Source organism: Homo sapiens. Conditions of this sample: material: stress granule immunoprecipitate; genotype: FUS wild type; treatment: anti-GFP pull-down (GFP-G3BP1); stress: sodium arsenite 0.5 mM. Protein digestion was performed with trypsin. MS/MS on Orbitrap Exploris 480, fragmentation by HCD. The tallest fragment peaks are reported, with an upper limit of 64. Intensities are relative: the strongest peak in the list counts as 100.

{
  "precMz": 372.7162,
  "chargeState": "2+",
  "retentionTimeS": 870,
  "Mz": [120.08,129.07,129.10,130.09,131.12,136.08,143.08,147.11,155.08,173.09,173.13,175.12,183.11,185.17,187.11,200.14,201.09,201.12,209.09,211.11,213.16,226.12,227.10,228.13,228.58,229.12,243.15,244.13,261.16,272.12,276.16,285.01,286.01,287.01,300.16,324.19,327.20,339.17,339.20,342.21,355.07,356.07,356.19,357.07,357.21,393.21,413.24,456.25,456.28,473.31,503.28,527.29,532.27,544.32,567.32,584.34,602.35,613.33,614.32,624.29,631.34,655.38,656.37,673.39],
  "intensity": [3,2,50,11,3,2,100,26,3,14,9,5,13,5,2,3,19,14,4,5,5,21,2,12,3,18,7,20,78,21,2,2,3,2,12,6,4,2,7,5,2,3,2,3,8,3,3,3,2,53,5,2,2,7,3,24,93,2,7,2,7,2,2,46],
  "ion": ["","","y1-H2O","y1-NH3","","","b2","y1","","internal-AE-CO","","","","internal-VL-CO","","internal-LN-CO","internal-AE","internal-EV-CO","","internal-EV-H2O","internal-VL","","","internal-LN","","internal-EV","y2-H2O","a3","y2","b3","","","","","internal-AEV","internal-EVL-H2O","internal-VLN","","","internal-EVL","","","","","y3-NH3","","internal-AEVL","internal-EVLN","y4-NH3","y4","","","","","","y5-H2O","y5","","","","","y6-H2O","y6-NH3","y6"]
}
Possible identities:
- AAEVLNK: confident
Modified residues: none; Precursor mass error: +0.1 ppm; Matched intensity: 83%; Backbone bonds with an ion: 5 of 6; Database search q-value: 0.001; From protein: Heterogeneous nuclear ribonucleoprotein M (HNRNPM, P52272); Species: Homo sapiens; Neutral mass: 743.418 Da